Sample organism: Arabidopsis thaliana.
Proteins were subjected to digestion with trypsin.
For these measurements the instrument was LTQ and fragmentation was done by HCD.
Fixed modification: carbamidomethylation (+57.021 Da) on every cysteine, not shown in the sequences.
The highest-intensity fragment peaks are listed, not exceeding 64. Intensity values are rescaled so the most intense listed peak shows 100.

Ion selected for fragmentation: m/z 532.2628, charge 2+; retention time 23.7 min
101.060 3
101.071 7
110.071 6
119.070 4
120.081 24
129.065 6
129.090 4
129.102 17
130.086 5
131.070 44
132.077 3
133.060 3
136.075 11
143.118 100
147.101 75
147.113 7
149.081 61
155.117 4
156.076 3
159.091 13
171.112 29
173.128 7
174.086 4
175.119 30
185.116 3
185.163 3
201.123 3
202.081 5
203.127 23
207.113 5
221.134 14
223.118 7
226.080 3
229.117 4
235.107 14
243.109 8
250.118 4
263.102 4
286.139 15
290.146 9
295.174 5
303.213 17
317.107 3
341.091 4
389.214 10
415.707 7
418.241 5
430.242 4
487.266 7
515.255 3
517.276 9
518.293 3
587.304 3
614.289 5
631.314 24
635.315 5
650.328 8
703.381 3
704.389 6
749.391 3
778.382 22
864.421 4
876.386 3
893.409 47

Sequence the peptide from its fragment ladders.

The neutral mass calculated from the precursor m/z 532.2628 and charge 2+ is 1062.511 Da.

y ions, from the C-terminus, starting at water plus a proton (19.018):
y1 175.119: +156.101 = R
y2 290.146: +115.027 = D
y3 389.214: +99.068 = V
y4 517.276: +128.062 = Q
y5 631.314: +114.038 = N
y6 778.382: +147.068 = F
y7 893.409: +115.027 = D
Final y -> MH+: 170.11 = a gap, perhaps A + V, or G + L/I

Series: b; read from: N-terminus; start: a proton (1.007):
b2 171.112: +170.105 = a gap, perhaps A + V, or G + L/I
b3 286.139: +115.027 = D

The steps fix <gap 170.105>DFNQVDR, where a mass stands for residues that they leave open.

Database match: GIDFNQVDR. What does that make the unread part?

Gap 170.105 -> GI (170.106)
Total: 1062.509 Da calculated, 1062.511 Da from the precursor.

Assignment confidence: 99%
Fragment annotation:
mz,ion
143.118,a2
893.409,y7
175.119,y1
171.112,b2
631.314,y5
120.081,imm(F)
778.382,y6
286.139,b3
235.107,internal-DF-CO
389.214,y3
290.146,y2
517.276,y4
243.109,internal-NQ
101.071,imm(Q)
614.289,y5-NH3
263.102,internal-DF
229.117,internal-ID
876.386,y7-NH3
201.123,internal-ID-CO